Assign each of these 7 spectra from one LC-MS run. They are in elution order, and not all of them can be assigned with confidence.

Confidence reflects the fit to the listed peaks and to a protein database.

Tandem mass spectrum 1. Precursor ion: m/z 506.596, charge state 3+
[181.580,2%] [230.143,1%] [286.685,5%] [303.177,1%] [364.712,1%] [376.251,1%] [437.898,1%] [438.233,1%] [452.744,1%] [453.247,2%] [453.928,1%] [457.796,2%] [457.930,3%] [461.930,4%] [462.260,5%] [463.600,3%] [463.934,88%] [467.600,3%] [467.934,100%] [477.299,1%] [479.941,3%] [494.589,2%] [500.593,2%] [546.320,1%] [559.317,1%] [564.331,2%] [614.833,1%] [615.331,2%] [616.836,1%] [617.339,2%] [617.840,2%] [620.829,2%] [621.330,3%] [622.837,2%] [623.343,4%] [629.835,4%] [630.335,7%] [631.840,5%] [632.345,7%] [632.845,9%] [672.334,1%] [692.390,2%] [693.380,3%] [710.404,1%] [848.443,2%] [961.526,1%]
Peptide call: (tmtpro)-ATSQSS(ph)IRQR [uncertain]; or (tmtpro)-ATSQS(ph)SIRQR [outside chance]
The doubt is over which residue is modified.
Protein's organism: Mus musculus
Labelled peaks (best match):
[181.580,2%] [unknown] [230.143,1%] [y3++] [286.685,5%] [y4++] [303.177,1%] [y2+] [364.712,1%] [y6-H3PO4++] [376.251,1%] [b1+] [437.898,1%] [unknown] [438.233,1%] [unknown] [452.744,1%] [unknown] [453.247,2%] [unknown] [453.928,1%] [unknown] [457.796,2%] [unknown] [457.930,3%] [unknown] [461.930,4%] [unknown] [462.260,5%] [unknown] [463.600,3%] [unknown] [463.934,88%] [unknown] [467.600,3%] [unknown] [467.934,100%] [unknown] [477.299,1%] [b2+] [479.941,3%] [unknown] [494.589,2%] [unknown] [500.593,2%] [precursor-H2O+++] [546.320,1%] [b3-H2O+] [559.317,1%] [b8-H3PO4++] [564.331,2%] [b3+] [614.833,1%] [unknown] [615.331,2%] [unknown] [616.836,1%] [unknown] [617.339,2%] [unknown] [617.840,2%] [unknown] [620.829,2%] [unknown] [621.330,3%] [unknown] [622.837,2%] [unknown] [623.343,4%] [b9-H3PO4++] [629.835,4%] [unknown] [630.335,7%] [unknown] [631.840,5%] [unknown] [632.345,7%] [unknown] [632.845,9%] [unknown] [672.334,1%] [b9++] [692.390,2%] [b4+] [693.380,3%] [unknown] [710.404,1%] [unknown] [848.443,2%] [b6-H3PO4+] [961.526,1%] [b7-H3PO4+]

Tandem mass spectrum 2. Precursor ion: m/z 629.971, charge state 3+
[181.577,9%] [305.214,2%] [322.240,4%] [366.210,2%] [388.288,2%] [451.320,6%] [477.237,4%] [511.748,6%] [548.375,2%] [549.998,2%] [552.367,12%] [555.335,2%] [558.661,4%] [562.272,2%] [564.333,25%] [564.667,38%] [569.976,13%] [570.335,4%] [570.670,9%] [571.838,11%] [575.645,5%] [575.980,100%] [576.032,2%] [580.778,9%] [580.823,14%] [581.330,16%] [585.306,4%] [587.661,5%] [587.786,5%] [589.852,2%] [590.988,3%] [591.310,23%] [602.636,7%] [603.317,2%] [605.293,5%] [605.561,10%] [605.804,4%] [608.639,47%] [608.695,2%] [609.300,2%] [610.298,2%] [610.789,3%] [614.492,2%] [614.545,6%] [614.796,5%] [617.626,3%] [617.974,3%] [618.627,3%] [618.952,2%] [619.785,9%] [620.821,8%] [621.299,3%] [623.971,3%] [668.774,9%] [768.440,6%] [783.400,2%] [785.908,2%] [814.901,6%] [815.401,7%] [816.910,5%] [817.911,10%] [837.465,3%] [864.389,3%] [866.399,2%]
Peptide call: (tmtpro)-SERM(ox)ES(ph)TDTK(tmtpro) [probable]
Theoretical neutral mass: 1886.8942 Da
Share of listed intensity explained: 20%
Cleavages seen: 4 of 9
Protein's organism: Mus musculus
Labelled peaks:
[181.577,9%] [unknown] [305.214,2%] [whole tag] [322.240,4%] [unknown] [366.210,2%] [unknown] [388.288,2%] [unknown] [451.320,6%] [y1+] [477.237,4%] [b5++] [511.748,6%] [b6-H3PO4++] [548.375,2%] [unknown] [549.998,2%] [unknown] [552.367,12%] [y2+] [555.335,2%] [unknown] [558.661,4%] [unknown] [562.272,2%] [b7-H3PO4++] [564.333,25%] [unknown] [564.667,38%] [unknown] [569.976,13%] [unknown] [570.335,4%] [unknown] [570.670,9%] [unknown] [571.838,11%] [unknown] [575.645,5%] [unknown] [575.980,100%] [unknown] [576.032,2%] [unknown] [580.778,9%] [unknown] [580.823,14%] [unknown] [581.330,16%] [unknown] [585.306,4%] [unknown] [587.661,5%] [unknown] [587.786,5%] [unknown] [589.852,2%] [unknown] [590.988,3%] [unknown] [591.310,23%] [unknown] [602.636,7%] [unknown] [603.317,2%] [unknown] [605.293,5%] [unknown] [605.561,10%] [unknown] [605.804,4%] [unknown] [608.639,47%] [precursor-CH4SO+++] [608.695,2%] [unknown] [609.300,2%] [unknown] [610.298,2%] [unknown] [610.789,3%] [unknown] [614.492,2%] [unknown] [614.545,6%] [unknown] [614.796,5%] [unknown] [617.626,3%] [unknown] [617.974,3%] [unknown] [618.627,3%] [unknown] [618.952,2%] [unknown] [619.785,9%] [b8-H3PO4++] [620.821,8%] [unknown] [621.299,3%] [unknown] [623.971,3%] [precursor-H2O+++] [668.774,9%] [b8++] [768.440,6%] [y4+] [783.400,2%] [unknown] [785.908,2%] [unknown] [814.901,6%] [unknown] [815.401,7%] [unknown] [816.910,5%] [unknown] [817.911,10%] [unknown] [837.465,3%] [y5-H3PO4+] [864.389,3%] [unknown] [866.399,2%] [unknown]

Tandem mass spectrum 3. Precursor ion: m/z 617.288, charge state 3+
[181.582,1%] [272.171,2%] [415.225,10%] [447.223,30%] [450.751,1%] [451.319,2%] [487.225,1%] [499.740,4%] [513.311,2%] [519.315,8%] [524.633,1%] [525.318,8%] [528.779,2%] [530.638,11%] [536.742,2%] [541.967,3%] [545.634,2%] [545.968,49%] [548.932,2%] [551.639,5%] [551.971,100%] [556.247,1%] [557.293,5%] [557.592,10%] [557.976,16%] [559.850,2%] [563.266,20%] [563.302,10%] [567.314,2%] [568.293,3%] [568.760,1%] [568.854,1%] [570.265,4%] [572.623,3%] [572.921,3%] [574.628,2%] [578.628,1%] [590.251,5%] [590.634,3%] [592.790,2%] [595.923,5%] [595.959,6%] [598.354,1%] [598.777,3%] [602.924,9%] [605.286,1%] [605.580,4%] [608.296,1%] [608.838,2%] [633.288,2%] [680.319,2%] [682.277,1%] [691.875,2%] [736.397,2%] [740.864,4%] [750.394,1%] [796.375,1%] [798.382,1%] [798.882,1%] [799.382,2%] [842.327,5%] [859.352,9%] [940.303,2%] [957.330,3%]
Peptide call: (tmtpro)-GNS(ph)RAGAS(ph)SM(ox)K(tmtpro) [uncertain]; or (tmtpro)-GNS(ph)RAGASS(ph)M(ox)K(tmtpro) [outside chance]; or (tmtpro)-GNSRAGAS(ph)S(ph)M(ox)K(tmtpro) [outside chance]
The doubt is over which residue is modified.
Protein's organism: Mus musculus
Labelled peaks (best match):
[181.582,1%] [unknown] [272.171,2%] [unknown] [415.225,10%] [unknown] [447.223,30%] [unknown] [450.751,1%] [b7-H3PO4++] [451.319,2%] [y1+] [487.225,1%] [unknown] [499.740,4%] [b7++] [513.311,2%] [unknown] [519.315,8%] [unknown] [524.633,1%] [unknown] [525.318,8%] [unknown] [528.779,2%] [unknown] [530.638,11%] [unknown] [536.742,2%] [unknown] [541.967,3%] [unknown] [545.634,2%] [unknown] [545.968,49%] [unknown] [548.932,2%] [unknown] [551.639,5%] [unknown] [551.971,100%] [unknown] [556.247,1%] [unknown] [557.293,5%] [unknown] [557.592,10%] [unknown] [557.976,16%] [unknown] [559.850,2%] [unknown] [563.266,20%] [unknown] [563.302,10%] [unknown] [567.314,2%] [unknown] [568.293,3%] [unknown] [568.760,1%] [unknown] [568.854,1%] [unknown] [570.265,4%] [unknown] [572.623,3%] [unknown] [572.921,3%] [unknown] [574.628,2%] [unknown] [578.628,1%] [unknown] [590.251,5%] [unknown] [590.634,3%] [unknown] [592.790,2%] [unknown] [595.923,5%] [unknown] [595.959,6%] [precursor-CH4SO+++] [598.354,1%] [y2+] [598.777,3%] [unknown] [602.924,9%] [unknown] [605.286,1%] [unknown] [605.580,4%] [unknown] [608.296,1%] [unknown] [608.838,2%] [unknown] [633.288,2%] [unknown] [680.319,2%] [unknown] [682.277,1%] [unknown] [691.875,2%] [unknown] [736.397,2%] [unknown] [740.864,4%] [unknown] [750.394,1%] [unknown] [796.375,1%] [unknown] [798.382,1%] [unknown] [798.882,1%] [unknown] [799.382,2%] [b4+] [842.327,5%] [unknown] [859.352,9%] [unknown] [940.303,2%] [unknown] [957.330,3%] [unknown]

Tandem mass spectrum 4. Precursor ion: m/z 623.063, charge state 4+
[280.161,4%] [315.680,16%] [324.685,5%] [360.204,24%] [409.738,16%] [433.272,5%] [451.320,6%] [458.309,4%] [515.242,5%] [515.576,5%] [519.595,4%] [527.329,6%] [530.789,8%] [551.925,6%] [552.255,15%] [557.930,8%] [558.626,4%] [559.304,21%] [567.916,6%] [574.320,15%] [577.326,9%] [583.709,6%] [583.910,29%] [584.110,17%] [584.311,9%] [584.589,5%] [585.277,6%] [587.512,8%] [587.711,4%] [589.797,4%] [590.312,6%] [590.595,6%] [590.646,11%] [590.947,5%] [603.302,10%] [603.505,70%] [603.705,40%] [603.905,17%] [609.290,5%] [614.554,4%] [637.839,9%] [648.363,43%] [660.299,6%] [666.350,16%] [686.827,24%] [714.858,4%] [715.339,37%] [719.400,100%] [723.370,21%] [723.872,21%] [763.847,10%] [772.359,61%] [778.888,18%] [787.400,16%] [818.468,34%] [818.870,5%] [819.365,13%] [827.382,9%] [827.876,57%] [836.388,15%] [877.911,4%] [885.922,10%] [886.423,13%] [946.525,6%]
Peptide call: (tmtpro)-QGSAAVQNGPAGHNRDS(ph)VALR [secure]
Theoretical neutral mass: 2488.2257 Da
Share of listed intensity explained: 54%
Cleavages seen: 9 of 20
Protein's organism: Mus musculus
Labelled peaks:
[280.161,4%] [unknown] [315.680,16%] [unknown] [324.685,5%] [unknown] [360.204,24%] [unknown] [409.738,16%] [unknown] [433.272,5%] [b1+] [451.320,6%] [unknown] [458.309,4%] [y4+] [515.242,5%] [y14+++] [515.576,5%] [y14+++ isotope] [519.595,4%] [unknown] [527.329,6%] [y5-H3PO4+] [530.789,8%] [unknown] [551.925,6%] [unknown] [552.255,15%] [unknown] [557.930,8%] [y15+++] [558.626,4%] [unknown] [559.304,21%] [unknown] [567.916,6%] [unknown] [574.320,15%] [unknown] [577.326,9%] [b3+] [583.709,6%] [unknown] [583.910,29%] [unknown] [584.110,17%] [unknown] [584.311,9%] [unknown] [584.589,5%] [unknown] [585.277,6%] [unknown] [587.512,8%] [unknown] [587.711,4%] [unknown] [589.797,4%] [unknown] [590.312,6%] [unknown] [590.595,6%] [unknown] [590.646,11%] [unknown] [590.947,5%] [y16+++] [603.302,10%] [unknown] [603.505,70%] [unknown] [603.705,40%] [unknown] [603.905,17%] [unknown] [609.290,5%] [unknown] [614.554,4%] [unknown] [637.839,9%] [y12-H3PO4++] [648.363,43%] [b4+] [660.299,6%] [unknown] [666.350,16%] [y13-H3PO4++] [686.827,24%] [y12++] [714.858,4%] [unknown] [715.339,37%] [y13++] [719.400,100%] [b5+] [723.370,21%] [y14-H3PO4++] [723.872,21%] [y14-H3PO4++ isotope] [763.847,10%] [y14-NH3++] [772.359,61%] [y14++] [778.888,18%] [unknown] [787.400,16%] [y15-H3PO4++] [818.468,34%] [b6+] [818.870,5%] [unknown] [819.365,13%] [unknown] [827.382,9%] [y15-H2O++] [827.876,57%] [y15-NH3++] [836.388,15%] [y15++] [877.911,4%] [unknown] [885.922,10%] [y16++] [886.423,13%] [y16++ isotope] [946.525,6%] [b7+]

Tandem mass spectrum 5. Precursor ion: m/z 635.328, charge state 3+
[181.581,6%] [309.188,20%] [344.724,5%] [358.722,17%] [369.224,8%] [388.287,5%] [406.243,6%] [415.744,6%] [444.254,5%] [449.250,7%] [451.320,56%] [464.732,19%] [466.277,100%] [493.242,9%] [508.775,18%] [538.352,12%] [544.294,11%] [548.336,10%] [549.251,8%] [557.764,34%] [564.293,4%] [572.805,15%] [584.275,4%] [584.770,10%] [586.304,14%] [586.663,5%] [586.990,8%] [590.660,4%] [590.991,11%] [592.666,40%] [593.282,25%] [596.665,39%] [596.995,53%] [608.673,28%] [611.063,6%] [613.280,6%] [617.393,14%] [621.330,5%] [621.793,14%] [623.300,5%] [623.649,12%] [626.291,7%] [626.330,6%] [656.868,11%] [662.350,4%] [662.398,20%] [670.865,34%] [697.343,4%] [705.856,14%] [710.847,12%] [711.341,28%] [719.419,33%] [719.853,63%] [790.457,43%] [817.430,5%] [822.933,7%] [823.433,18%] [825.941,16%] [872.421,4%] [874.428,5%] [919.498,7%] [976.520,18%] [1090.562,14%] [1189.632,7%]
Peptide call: (tmtpro)-RSS(ph)VNGEAGPVPPPR [probable]; or (tmtpro)-RS(ph)SVNGEAGPVPPPR [outside chance]
The doubt is over which residue is modified.
Theoretical neutral mass: 1902.9638 Da
Share of listed intensity explained: 58%
Cleavages seen: 9 of 14
Protein's organism: Mus musculus
Labelled peaks (best match):
[181.581,6%] [unknown] [309.188,20%] [b3-H3PO4++] [344.724,5%] [unknown] [358.722,17%] [b4-H3PO4++] [369.224,8%] [y3+] [388.287,5%] [unknown] [406.243,6%] [unknown] [415.744,6%] [b5-H3PO4++] [444.254,5%] [b6-H3PO4++] [449.250,7%] [y4-NH3+] [451.320,56%] [unknown] [464.732,19%] [b5++] [466.277,100%] [y4+] [493.242,9%] [b6++] [508.775,18%] [b7-H3PO4++] [538.352,12%] [unknown] [544.294,11%] [b8-H3PO4++] [548.336,10%] [unknown] [549.251,8%] [b7-NH3++] [557.764,34%] [b7++] [564.293,4%] [unknown] [572.805,15%] [b9-H3PO4++] [584.275,4%] [b8-H2O++] [584.770,10%] [b8-NH3++] [586.304,14%] [unknown] [586.663,5%] [unknown] [586.990,8%] [unknown] [590.660,4%] [unknown] [590.991,11%] [unknown] [592.666,40%] [unknown] [593.282,25%] [b8++] [596.665,39%] [unknown] [596.995,53%] [unknown] [608.673,28%] [unknown] [611.063,6%] [unknown] [613.280,6%] [b9-NH3++] [617.393,14%] [unknown] [621.330,5%] [b10-H3PO4++] [621.793,14%] [b9++] [623.300,5%] [unknown] [623.649,12%] [unknown] [626.291,7%] [unknown] [626.330,6%] [unknown] [656.868,11%] [unknown] [662.350,4%] [unknown] [662.398,20%] [y6+] [670.865,34%] [b11-H3PO4++] [697.343,4%] [unknown] [705.856,14%] [unknown] [710.847,12%] [b11-H2O++] [711.341,28%] [b11-NH3++] [719.419,33%] [y7+] [719.853,63%] [b11++] [790.457,43%] [y8+] [817.430,5%] [unknown] [822.933,7%] [unknown] [823.433,18%] [unknown] [825.941,16%] [unknown] [872.421,4%] [unknown] [874.428,5%] [unknown] [919.498,7%] [y9+] [976.520,18%] [y10+] [1090.562,14%] [y11+] [1189.632,7%] [y12+]

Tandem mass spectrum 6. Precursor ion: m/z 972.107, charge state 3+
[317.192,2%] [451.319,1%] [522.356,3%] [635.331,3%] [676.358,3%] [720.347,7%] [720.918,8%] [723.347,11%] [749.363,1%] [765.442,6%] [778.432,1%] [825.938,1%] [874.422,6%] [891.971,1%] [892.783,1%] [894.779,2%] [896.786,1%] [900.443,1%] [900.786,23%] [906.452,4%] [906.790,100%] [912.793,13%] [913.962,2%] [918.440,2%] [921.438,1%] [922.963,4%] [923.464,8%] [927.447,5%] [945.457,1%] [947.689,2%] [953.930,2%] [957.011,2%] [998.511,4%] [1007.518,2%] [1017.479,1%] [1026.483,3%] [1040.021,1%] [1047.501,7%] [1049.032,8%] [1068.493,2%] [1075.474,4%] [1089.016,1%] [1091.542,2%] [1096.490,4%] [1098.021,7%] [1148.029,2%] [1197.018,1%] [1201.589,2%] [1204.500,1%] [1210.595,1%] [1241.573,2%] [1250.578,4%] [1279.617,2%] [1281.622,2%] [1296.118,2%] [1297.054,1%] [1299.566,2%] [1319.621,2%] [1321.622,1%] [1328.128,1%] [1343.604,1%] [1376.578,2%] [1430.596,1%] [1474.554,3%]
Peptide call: (tmtpro)-SSEDSGS(ph)RK(tmtpro)GS(ph)SSEVFSDAAR [outside chance]; or (tmtpro)-SSEDS(ph)GSRK(tmtpro)GS(ph)SSEVFSDAAR [outside chance]; or (tmtpro)-SSEDS(ph)GS(ph)RK(tmtpro)GSSSEVFSDAAR [outside chance]
The doubt is over which residue is modified.
Labelled peaks (best match):
[317.192,2%] [y3+] [451.319,1%] [unknown] [522.356,3%] [unknown] [635.331,3%] [unknown] [676.358,3%] [unknown] [720.347,7%] [unknown] [720.918,8%] [unknown] [723.347,11%] [b4+] [749.363,1%] [unknown] [765.442,6%] [unknown] [778.432,1%] [unknown] [825.938,1%] [unknown] [874.422,6%] [unknown] [891.971,1%] [y14-H3PO4++] [892.783,1%] [unknown] [894.779,2%] [unknown] [896.786,1%] [unknown] [900.443,1%] [unknown] [900.786,23%] [unknown] [906.452,4%] [unknown] [906.790,100%] [unknown] [912.793,13%] [unknown] [913.962,2%] [unknown] [918.440,2%] [b12-H3PO4++] [921.438,1%] [unknown] [922.963,4%] [unknown] [923.464,8%] [unknown] [927.447,5%] [unknown] [945.457,1%] [unknown] [947.689,2%] [unknown] [953.930,2%] [unknown] [957.011,2%] [unknown] [998.511,4%] [unknown] [1007.518,2%] [unknown] [1017.479,1%] [unknown] [1026.483,3%] [b14-H3PO4++] [1040.021,1%] [unknown] [1047.501,7%] [y17-H3PO4++] [1049.032,8%] [unknown] [1068.493,2%] [y10+] [1075.474,4%] [b14++] [1089.016,1%] [unknown] [1091.542,2%] [unknown] [1096.490,4%] [y17++] [1098.021,7%] [unknown] [1148.029,2%] [unknown] [1197.018,1%] [unknown] [1201.589,2%] [unknown] [1204.500,1%] [unknown] [1210.595,1%] [unknown] [1241.573,2%] [unknown] [1250.578,4%] [b18-H3PO4++] [1279.617,2%] [unknown] [1281.622,2%] [unknown] [1296.118,2%] [unknown] [1297.054,1%] [unknown] [1299.566,2%] [b18++] [1319.621,2%] [unknown] [1321.622,1%] [b20-H3PO4++] [1328.128,1%] [unknown] [1343.604,1%] [unknown] [1376.578,2%] [unknown] [1430.596,1%] [unknown] [1474.554,3%] [unknown]

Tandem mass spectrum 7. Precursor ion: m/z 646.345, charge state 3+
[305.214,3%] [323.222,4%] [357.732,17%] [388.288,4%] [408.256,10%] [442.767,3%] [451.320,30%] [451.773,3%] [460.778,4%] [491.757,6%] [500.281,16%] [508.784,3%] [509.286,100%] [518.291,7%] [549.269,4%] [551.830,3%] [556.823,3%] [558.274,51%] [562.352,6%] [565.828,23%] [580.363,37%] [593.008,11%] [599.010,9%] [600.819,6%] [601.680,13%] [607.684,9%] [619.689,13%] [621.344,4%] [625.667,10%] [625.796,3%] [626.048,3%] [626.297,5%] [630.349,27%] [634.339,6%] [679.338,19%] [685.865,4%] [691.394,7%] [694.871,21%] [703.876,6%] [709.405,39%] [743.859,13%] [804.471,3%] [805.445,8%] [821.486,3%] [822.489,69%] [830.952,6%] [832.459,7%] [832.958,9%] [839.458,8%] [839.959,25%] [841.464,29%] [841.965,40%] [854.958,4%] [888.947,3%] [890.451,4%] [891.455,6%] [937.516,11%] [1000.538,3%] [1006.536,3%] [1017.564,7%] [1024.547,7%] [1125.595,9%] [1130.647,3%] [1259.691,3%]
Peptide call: (tmtpro)-RLAS(ph)TSDIEEK(tmtpro) [secure]
Theoretical neutral mass: 1936.0164 Da
Share of listed intensity explained: 64%
Cleavages seen: 8 of 10
Protein's organism: Mus musculus
Labelled peaks:
[305.214,3%] [whole tag] [323.222,4%] [b3++] [357.732,17%] [b4-H3PO4++] [388.288,4%] [unknown] [408.256,10%] [b5-H3PO4++] [442.767,3%] [unknown] [451.320,30%] [y1+] [451.773,3%] [b6-H3PO4++] [460.778,4%] [unknown] [491.757,6%] [b6-H2O++] [500.281,16%] [unknown] [508.784,3%] [unknown] [509.286,100%] [b7-H3PO4++] [518.291,7%] [unknown] [549.269,4%] [b7-H2O++] [551.830,3%] [unknown] [556.823,3%] [unknown] [558.274,51%] [b7++] [562.352,6%] [y2-H2O+] [565.828,23%] [b8-H3PO4++] [580.363,37%] [y2+] [593.008,11%] [unknown] [599.010,9%] [unknown] [600.819,6%] [unknown] [601.680,13%] [unknown] [607.684,9%] [unknown] [619.689,13%] [unknown] [621.344,4%] [unknown] [625.667,10%] [unknown] [625.796,3%] [unknown] [626.048,3%] [unknown] [626.297,5%] [unknown] [630.349,27%] [b9-H3PO4++] [634.339,6%] [unknown] [679.338,19%] [b9++] [685.865,4%] [unknown] [691.394,7%] [y3-H2O+] [694.871,21%] [b10-H3PO4++] [703.876,6%] [unknown] [709.405,39%] [y3+] [743.859,13%] [b10++] [804.471,3%] [y4-H2O+] [805.445,8%] [unknown] [821.486,3%] [unknown] [822.489,69%] [y4+] [830.952,6%] [unknown] [832.459,7%] [unknown] [832.958,9%] [unknown] [839.458,8%] [unknown] [839.959,25%] [unknown] [841.464,29%] [unknown] [841.965,40%] [unknown] [854.958,4%] [unknown] [888.947,3%] [unknown] [890.451,4%] [unknown] [891.455,6%] [unknown] [937.516,11%] [y5+] [1000.538,3%] [unknown] [1006.536,3%] [y6-H2O+] [1017.564,7%] [b7-H3PO4+] [1024.547,7%] [y6+] [1125.595,9%] [y7+] [1130.647,3%] [b8-H3PO4+] [1259.691,3%] [b9-H3PO4+]

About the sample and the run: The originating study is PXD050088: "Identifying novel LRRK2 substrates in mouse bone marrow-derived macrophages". The sample was obtained from Mus musculus. Conditions of this sample: material: bone marrow-derived macrophages. Digest: trypsin. These are CID spectra acquired on Orbitrap Eclipse.